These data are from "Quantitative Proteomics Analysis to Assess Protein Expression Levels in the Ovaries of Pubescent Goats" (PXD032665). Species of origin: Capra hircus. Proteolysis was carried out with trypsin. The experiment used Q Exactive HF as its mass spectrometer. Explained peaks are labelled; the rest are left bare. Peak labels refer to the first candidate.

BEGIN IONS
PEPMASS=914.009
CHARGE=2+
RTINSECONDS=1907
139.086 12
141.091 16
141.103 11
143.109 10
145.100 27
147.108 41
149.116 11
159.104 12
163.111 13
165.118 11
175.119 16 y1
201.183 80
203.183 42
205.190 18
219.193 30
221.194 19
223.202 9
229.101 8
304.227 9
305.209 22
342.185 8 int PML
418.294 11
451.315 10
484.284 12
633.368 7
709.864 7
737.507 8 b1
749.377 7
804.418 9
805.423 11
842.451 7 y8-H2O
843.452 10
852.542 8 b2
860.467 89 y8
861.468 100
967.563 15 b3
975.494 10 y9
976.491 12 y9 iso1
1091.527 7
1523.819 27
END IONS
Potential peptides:
- [iTRAQ8plex]-K[iTRAQ8plex]DDPMLLSSGR (90%)
Chemical formula: C64[13C]14H135N21[15N]2O24S; Calculated monoisotopic mass: 1826.0181 Da; Taxon: Capra hircus; Residues whose order the peaks leave open: P4-G10